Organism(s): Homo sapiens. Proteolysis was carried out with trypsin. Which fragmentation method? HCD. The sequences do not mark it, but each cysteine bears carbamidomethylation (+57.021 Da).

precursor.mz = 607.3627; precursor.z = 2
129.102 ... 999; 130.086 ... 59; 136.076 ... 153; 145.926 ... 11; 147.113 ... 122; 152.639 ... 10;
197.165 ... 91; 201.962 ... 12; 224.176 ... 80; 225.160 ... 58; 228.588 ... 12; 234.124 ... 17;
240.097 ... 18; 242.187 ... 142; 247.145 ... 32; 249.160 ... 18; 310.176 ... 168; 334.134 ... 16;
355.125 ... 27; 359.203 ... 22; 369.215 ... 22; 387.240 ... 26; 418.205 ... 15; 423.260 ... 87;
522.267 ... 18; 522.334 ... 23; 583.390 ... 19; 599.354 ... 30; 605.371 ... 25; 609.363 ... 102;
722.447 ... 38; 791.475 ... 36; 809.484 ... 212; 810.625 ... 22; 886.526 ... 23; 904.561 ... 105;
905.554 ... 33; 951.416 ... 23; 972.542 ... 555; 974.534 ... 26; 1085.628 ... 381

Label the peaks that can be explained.
147.113 → y1 +K
310.176 → y2 +Y
423.260 → y3 +L
522.334 → y4 +V
609.363 → y5 +S
722.447 → y6 +L
809.484 → y7 +S
972.542 → y8 +Y
1085.628 → y9 +L
242.187 → b2 +KL
605.371 → b5 +YSL
791.475 → b7 +SV
904.561 → b8 +L
129.102 → y1-H2O
130.086 → y1-NH3
224.176 → b2-H2O
225.160 → b2-NH3
387.240 → b3-H2O
886.526 → b8-H2O
136.076 → immonium Y

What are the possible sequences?
KLYSLSVLYK
Confidence in the match: 99%
Other possibilities: none

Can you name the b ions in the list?
b2, b5, b7 and b8.

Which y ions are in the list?
y1, y2, y3, y4, y5, y6, y7, y8 and y9.

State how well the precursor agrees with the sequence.
Calculated m/z 607.3632 implies an error of -0.8 ppm.